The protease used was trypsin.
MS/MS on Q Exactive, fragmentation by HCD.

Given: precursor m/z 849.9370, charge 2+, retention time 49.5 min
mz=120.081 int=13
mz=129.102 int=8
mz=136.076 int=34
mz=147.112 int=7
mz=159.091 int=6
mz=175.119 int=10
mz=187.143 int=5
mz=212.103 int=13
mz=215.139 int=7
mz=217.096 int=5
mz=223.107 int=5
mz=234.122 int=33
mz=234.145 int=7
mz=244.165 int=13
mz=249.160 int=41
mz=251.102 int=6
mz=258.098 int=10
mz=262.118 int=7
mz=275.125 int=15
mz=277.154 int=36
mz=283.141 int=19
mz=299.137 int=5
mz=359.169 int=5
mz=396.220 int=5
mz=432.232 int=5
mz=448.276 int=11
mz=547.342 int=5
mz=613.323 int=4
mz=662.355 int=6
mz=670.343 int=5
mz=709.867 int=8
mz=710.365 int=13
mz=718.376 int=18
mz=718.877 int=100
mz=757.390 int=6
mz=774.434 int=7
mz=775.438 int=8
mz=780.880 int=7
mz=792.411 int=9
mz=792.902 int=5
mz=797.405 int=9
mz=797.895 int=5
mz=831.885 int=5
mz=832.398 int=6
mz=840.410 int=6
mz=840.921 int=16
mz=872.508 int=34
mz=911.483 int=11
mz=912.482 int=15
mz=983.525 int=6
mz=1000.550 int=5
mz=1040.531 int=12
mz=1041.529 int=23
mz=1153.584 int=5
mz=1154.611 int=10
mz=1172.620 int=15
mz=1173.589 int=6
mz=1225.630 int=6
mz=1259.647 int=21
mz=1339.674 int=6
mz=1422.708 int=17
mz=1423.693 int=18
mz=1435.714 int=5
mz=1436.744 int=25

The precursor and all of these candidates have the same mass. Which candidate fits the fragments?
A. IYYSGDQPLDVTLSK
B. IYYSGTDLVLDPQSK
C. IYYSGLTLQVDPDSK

The answer is A. In terms of matched b and y ions, the counts are 9 for A, 6 for B and 7 for C.

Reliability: confident, 99%
Peaks accounted for: 129.102 y1-H2O; 136.076 imm. Y; 147.112 y1; 234.145 y2; 249.160 a2; 277.154 b2; 448.276 y4; 547.342 y5; 840.921 precursor-H2O^2+; 872.508 y8; 1154.611 y11-H2O; 1172.620 y11; 1259.647 y12; 1422.708 y13